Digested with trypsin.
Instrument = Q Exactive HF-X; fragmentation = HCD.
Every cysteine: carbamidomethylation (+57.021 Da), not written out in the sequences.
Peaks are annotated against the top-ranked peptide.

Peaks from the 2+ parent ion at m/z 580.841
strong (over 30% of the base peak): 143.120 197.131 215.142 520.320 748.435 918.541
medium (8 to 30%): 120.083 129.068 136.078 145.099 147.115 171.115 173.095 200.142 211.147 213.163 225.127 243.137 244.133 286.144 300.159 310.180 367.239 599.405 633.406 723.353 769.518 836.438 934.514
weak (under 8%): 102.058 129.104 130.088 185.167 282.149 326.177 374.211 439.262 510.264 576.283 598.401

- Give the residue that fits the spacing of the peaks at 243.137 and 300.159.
  For a gap of 57.022, the match is glycine (G), with residue mass 57.021.

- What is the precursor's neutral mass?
  The value is 1159.667 Da, the product of (m/z − 1.00728) and 2.

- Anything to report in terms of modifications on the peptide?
  No modifications to list.

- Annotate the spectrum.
  - 102.06: a(1)
- 129.10: y(1)-18
- 130.09: y(1)-17
- 136.08: Imm-Y
- 143.12: internal-IG-28
- 147.12: y(1)
- 171.12: internal-IG
- 211.15: internal-LP
- 215.14: a(2)
- 225.13: b(2)-18
- 243.14: b(2)
- 282.15: b(3)-18
- 286.14: internal-GID
- 300.16: b(3)
- 310.18: y(2)
- 326.18: internal-DLP
- 374.21: internal-PLY
- 439.26: internal-IDLP
- 510.26: b(5)-18
- 520.32: y(4)
- 633.41: y(5)
- 748.44: y(6)
- 918.54: y(8)

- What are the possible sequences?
  EIGIDLPLYK 99%

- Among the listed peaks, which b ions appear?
  b2 and b3.

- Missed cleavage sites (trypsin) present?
  None.